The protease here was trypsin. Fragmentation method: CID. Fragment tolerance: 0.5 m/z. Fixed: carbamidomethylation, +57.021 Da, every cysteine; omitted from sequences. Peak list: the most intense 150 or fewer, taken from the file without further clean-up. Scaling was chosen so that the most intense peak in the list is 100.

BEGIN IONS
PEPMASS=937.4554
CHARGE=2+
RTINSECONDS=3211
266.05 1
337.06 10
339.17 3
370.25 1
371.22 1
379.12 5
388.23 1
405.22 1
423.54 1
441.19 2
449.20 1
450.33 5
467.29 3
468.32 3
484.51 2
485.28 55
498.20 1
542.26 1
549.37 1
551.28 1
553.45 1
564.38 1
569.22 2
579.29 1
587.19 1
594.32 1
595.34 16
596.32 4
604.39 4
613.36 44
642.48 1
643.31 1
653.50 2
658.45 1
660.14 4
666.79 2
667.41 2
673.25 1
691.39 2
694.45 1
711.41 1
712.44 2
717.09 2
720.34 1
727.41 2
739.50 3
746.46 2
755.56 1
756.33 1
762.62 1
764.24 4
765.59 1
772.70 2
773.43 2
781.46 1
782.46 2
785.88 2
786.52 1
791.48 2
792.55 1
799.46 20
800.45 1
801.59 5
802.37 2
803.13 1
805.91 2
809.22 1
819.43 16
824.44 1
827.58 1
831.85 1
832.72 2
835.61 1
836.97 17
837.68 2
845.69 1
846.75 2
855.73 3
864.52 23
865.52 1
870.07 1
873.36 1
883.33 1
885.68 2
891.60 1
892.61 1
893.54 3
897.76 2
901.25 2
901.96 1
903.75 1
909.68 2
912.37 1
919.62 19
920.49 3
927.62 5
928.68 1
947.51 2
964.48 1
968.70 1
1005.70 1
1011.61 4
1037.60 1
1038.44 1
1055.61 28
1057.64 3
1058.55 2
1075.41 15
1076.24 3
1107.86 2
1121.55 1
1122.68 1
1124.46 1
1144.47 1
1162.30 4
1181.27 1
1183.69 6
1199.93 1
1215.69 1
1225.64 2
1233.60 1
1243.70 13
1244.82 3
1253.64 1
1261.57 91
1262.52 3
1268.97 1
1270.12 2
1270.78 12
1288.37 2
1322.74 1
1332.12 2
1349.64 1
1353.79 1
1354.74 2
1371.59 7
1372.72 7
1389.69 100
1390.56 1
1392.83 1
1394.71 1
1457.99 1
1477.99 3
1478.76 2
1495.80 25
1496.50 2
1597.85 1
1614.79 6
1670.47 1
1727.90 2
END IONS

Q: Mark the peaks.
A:
485.28 y4
613.36 y5
712.44 y6
799.46 y7
927.62 y8
1055.61 y9
1183.69 y10
1270.78 y11
1495.80 y13
379.12 b3
604.39 b5
691.39 b6
819.43 b7
947.51 b8
1075.41 b9
1261.57 b11
1389.69 b12
1614.79 b14
467.29 y4-H2O
468.32 y4-NH3
595.34 y5-H2O
1057.64 b9-H2O
1243.70 b11-H2O
1371.59 b12-H2O
1372.72 b12-NH3
791.48 a7
800.45 y7 isotope
928.68 y8 isotope
1076.24 b9 isotope
1244.82 b11-H2O isotope
1262.52 b11 isotope
1390.56 b12 isotope

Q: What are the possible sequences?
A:
1) SYQPQSQQQSVQPQLQ, 99%

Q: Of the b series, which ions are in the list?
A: b3, b5, b6, b7, b8, b9, b11, b12 and b14.

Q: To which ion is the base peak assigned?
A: The m/z 1389.69 peak is b12, meaning the first 12 residues (SYQPQSQQQSVQ), charge 1+.

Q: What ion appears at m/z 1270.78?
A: The peak at m/z 1270.78 is the ion y11, which here means the last 11 residues (SQQQSVQPQLQ), charge 1+.

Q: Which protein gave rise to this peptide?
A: Repressor Rok (rok, O34857), residues 75 to 90.